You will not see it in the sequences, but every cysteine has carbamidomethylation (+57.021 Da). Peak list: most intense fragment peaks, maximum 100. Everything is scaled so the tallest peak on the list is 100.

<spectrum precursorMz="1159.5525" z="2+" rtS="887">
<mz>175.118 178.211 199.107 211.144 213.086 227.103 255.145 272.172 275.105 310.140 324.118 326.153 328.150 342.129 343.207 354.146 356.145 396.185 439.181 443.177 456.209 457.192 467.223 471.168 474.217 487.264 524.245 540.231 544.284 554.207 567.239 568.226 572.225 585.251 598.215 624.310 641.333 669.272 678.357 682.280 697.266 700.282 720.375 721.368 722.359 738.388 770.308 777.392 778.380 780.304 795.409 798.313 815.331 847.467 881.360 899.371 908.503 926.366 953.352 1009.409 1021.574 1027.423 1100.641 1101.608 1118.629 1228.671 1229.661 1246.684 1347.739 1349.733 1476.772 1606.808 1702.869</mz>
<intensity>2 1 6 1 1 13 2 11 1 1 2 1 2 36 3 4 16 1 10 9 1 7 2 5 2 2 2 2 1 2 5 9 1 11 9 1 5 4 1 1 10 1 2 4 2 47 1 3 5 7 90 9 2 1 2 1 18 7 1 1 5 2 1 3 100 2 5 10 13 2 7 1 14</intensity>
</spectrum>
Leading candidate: [Acetyl]-MTPEDPEETQPLLGPPGGSAPR [very high, 99%]
Mods: acetylation on the N-terminus | Formula: C99H156N26O36S | Theoretical neutral mass: 2317.0896 Da | Precursor error: +0.4 ppm | Bonds covered: 15 of 21 | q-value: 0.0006 | Neutral mass: 2317.090 Da | Order not shown by the fragments: M1-T2, P3-D5, P6-E7, G18-S19
Assignments: {"y1": 175.118, "internal TP": 199.107, "internal PL": 211.144, "internal DP": 213.086, "internal PE": 227.103, "y2-NH3": 255.145, "y2": 272.172, "b2": 275.105, "internal TPE-H2O": 310.140, "internal PED-H2O": 324.118, "internal TPE": 328.150, "internal PED": 342.129, "y3": 343.207, "b3-H2O": 354.146, "internal PEE": 356.145, "internal PPGGS": 396.185, "internal PEDP": 439.181, "internal TPED": 443.177, "internal ETQP": 456.209, "internal PEET": 457.192, "internal PPGGSA": 467.223, "internal EDPE": 471.168, "y5": 487.264, "y6": 544.284, "internal PEDPE": 568.226, "internal PEETQ": 585.251, "b5-H2O": 598.215, "y7-NH3": 624.310, "y7": 641.333, "internal PEDPEE": 697.266, "y8-H2O": 720.375, "y8-NH3": 721.368, "y8": 738.388, "y9-H2O": 777.392, "y9-NH3": 778.380, "y9": 795.409, "b8-H2O": 953.352, "y11": 1021.574, "y12-NH3": 1101.608, "y12": 1118.629, "y13-H2O": 1228.671, "y13-NH3": 1229.661, "y13": 1246.684, "y14": 1347.739, "y15": 1476.772, "y17": 1702.869}

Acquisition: The digest was prepared with trypsin. Spectra from Orbitrap Fusion Lumos.